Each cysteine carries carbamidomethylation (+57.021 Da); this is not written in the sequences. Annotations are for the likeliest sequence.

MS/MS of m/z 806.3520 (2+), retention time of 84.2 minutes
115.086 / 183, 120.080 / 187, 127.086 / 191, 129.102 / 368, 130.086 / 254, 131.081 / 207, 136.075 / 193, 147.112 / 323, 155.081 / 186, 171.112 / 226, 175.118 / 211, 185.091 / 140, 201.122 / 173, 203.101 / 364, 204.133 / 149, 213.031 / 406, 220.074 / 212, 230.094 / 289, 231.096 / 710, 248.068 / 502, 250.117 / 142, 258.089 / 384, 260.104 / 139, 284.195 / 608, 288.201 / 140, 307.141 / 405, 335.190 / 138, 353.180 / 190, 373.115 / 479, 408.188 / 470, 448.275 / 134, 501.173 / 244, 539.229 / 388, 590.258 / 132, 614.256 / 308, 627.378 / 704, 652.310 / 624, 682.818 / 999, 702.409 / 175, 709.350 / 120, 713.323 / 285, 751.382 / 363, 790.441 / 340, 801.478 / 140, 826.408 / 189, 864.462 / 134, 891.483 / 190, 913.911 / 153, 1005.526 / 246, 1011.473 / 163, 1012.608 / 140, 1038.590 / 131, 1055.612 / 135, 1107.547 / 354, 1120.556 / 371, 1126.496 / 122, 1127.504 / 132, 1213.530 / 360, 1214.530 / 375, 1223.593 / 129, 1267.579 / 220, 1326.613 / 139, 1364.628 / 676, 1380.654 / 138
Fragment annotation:
mz,ion
682.818,y11++
1364.628,y11
652.310,y5
248.068,b2
373.115,int. PCD
408.188,y3
307.141,y2
539.229,y4
129.102,y1-H2O
751.382,y6
1107.547,y9
147.112,y1
614.256,int. PCDQL
713.323,int. PCDQLV
130.086,y1-NH3
501.173,int. PCDQ
1267.579,y10
220.074,a2
864.462,y7
First choice: SCPCDQLVLMTCK
Estimated confidence: 0.99
Could also be: none close
Theoretical neutral mass: 1610.6925 Da
Precursor mass error: -1.9 ppm
Share of listed intensity explained: 42%
Backbone bonds with an ion: 10 of 12
Order not fixed by the main ion series: S1-C2, D5-Q6
Likely interfering peptide: TEMQDNTYPEILR [z=2] - y1 175.118, b2 231.096, y2 288.201, y5 627.378, y6 790.441, y7 891.483, y8 1005.526, y9 1120.556

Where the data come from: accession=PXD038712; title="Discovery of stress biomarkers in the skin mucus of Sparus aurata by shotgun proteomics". The sample comes from Sparus aurata. Experimental condition: material: skin mucus; treatment: hypoxia. The enzyme used for digestion was trypsin. Acquisition was done on Q Exactive.